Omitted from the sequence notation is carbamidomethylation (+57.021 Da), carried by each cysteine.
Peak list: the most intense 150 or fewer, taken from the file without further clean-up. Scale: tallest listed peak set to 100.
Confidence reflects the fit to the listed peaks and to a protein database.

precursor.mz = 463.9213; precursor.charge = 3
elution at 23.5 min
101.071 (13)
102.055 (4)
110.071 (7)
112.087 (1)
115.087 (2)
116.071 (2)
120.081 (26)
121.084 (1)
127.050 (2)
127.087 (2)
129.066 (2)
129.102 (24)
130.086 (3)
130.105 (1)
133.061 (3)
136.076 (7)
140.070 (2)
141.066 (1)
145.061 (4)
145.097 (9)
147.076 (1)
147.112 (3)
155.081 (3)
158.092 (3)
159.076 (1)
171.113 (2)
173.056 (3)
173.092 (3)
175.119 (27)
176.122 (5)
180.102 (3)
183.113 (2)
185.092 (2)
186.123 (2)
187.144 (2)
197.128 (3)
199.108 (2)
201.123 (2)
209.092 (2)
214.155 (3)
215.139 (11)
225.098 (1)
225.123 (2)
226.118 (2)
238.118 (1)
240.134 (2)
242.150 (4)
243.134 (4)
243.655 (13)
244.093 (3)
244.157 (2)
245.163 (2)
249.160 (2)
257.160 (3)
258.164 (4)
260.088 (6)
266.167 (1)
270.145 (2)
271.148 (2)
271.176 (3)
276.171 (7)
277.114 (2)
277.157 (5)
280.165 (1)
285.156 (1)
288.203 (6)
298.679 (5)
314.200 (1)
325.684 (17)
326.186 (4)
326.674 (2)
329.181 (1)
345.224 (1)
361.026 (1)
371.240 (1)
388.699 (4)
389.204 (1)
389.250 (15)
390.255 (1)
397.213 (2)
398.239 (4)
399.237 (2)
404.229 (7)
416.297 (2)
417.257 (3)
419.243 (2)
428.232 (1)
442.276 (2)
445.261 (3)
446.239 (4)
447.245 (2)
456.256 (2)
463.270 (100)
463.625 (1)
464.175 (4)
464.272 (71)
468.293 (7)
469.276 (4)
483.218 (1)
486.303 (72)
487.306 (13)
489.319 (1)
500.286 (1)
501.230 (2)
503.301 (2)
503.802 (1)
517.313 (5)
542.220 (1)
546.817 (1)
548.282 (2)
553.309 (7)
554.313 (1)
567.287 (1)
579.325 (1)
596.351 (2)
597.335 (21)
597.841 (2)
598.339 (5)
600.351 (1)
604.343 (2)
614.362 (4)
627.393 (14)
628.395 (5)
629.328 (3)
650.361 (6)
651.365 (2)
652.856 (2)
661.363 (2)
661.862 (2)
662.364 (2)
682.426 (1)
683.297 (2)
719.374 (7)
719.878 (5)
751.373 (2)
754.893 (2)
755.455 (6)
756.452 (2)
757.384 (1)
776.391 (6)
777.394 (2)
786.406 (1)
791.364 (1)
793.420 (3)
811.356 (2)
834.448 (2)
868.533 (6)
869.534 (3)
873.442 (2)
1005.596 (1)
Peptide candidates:
1. FKQLSGDQPTIR (confident, 98%)
Formula: C61H100N18O19; Theoretical neutral mass: 1388.7412 Da; Error: +0.6 ppm; Explained intensity: 43%; Bonds covered: 10 of 11; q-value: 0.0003; Protein's organism: Homo sapiens; Observed mass: 1388.742 Da; Order not fixed by the main ion series: F1-K2
Fragment annotation:
ion	m/z
y1	175.12
y2	288.20
y3	389.25
y4	486.30
y4^2	243.66
y5	614.36
y7	786.41
y8	873.44
b2	276.17
b3	404.23
b4	517.31
b5	604.34
b6	661.36
b7	776.39
b7^2	388.70
y1-NH3	158.09
y2-NH3	271.18
y3-H2O	371.24
y3-H2O^2	186.12
y4-H2O	468.29
y4-NH3	469.28
y5-H2O	596.35
y5-NH3	597.34
y5-H2O^2	298.68
b4-NH3	500.29
a4	489.32
int. SG-H2O	127.05
int. SG	145.06
int. PT-CO	171.11
int. GD	173.06
int. LS-H2O	183.11
int. TI-CO	187.14
int. TI-H2O	197.13
int. PT	199.11
int. LS	201.12
int. QL-CO	214.16
int. TI	215.14
int. QP	226.12
int. QL	242.15
int. DQ	244.09
int. KQ	257.16
int. SGD	260.09
int. QLS	329.18
imm(Q)	101.07
imm(R-NH3)	112.09
imm(F)	120.08
imm(F) 13C	121.08
y1 13C	176.12
y4^2 13C	244.16
b7^2 13C	389.20
y3 13C	390.26
y4 13C	487.31
y5-NH3 13C	598.34
b6 13C	662.36
b7 13C	777.39

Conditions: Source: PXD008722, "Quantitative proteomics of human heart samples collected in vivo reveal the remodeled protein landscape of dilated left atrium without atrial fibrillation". Sample: Homo sapiens. Experimental condition: material: right atrium biopsy; clinical group: mitral valve regurgitation; fraction: 1. The proteins were cleaved with trypsin. Fragment spectra were generated by HCD and measured on Q Exactive.